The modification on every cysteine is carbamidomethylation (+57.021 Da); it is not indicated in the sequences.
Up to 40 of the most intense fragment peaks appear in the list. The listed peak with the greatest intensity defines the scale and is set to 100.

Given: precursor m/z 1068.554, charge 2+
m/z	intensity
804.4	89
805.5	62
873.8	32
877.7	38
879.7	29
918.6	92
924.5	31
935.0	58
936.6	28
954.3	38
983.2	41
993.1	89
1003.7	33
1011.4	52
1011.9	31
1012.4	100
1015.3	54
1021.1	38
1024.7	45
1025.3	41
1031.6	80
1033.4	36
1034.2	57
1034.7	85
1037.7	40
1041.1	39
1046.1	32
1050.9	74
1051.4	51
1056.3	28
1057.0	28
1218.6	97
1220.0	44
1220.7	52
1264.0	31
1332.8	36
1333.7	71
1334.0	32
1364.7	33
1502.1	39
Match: LRGQSFDISTLPTQSSSSPK (confidence 90%)
Mods: none | Bonds covered: 4 of 19 | Observed mass: 2135.093 Da | Order not shown by the fragments: R2-D7, I8-T10, P12-K20
Marked peaks: y9 = 918.6 | y10 = 1031.6 | y13 = 1332.8 | y19²⁺ = 1012.4 | b7 = 804.4 | b11 = 1218.6

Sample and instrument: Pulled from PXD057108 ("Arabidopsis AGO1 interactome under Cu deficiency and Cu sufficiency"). Sampled organism(s): Arabidopsis thaliana. Sample conditions: strain: Col-0; material: seedlings; time: 12 days growth; extract: Strep-Tactin affinity purification of TST-AGO1 complexes. The protein sample was treated with trypsin for digestion. Fragmentation was carried out by CID, with Orbitrap Fusion as the instrument. Fragments were measured at unit resolution, so match them within 0.5 m/z.